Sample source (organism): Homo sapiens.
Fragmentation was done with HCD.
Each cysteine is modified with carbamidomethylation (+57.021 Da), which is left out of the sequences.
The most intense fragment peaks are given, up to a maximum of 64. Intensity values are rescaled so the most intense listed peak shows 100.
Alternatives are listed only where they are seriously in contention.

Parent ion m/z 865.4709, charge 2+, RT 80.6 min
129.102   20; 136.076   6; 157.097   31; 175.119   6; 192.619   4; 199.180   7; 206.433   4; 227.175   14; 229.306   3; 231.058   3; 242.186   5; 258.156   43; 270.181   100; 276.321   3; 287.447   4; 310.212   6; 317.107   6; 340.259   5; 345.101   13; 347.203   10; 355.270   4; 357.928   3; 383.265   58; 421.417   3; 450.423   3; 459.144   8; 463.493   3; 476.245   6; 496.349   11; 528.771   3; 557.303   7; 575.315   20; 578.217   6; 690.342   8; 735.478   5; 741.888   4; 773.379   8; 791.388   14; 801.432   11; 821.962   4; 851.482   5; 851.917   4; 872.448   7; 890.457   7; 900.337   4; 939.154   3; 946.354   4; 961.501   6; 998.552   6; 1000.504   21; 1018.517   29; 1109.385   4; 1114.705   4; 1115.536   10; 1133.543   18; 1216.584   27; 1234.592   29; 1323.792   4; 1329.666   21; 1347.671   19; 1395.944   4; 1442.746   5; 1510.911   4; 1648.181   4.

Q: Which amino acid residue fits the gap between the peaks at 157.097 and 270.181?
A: The step is 113.084; leucine or isoleucine (L/I) has residue mass 113.084 and matches it.

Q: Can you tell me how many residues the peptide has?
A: A total of 16 residues.

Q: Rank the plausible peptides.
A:
1. [Carbamyl]-LLLLTDGAVTDVEATR - 99%

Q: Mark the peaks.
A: 175.12 [y1]; 347.20 [y3]; 476.25 [y4]; 575.32 [y5]; 690.34 [y6]; 791.39 [y7]; 890.46 [y8]; 961.50 [y9]; 1018.52 [y10]; 1133.54 [y11]; 1234.59 [y12]; 1347.67 [y13]; 157.10 [b1]; 270.18 [b2]; 383.27 [b3]; 496.35 [b4]; 258.16 [y2-18]; 557.30 [y5-18]; 773.38 [y7-18]; 872.45 [y8-18]; 1000.50 [y10-18]; 1115.54 [y11-18]; 1216.58 [y12-18]; 1329.67 [y13-18]; 1442.75 [y14-18]; 129.10 [a1]; 242.19 [a2]; 355.27 [a3]; 199.18 [int(LL-28)]; 227.18 [int(LL)]; 340.26 [int(LLL)]

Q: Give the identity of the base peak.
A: Ion: b2. m/z: 270.181. Corresponds to the first 2 residues (LL), charge 1+.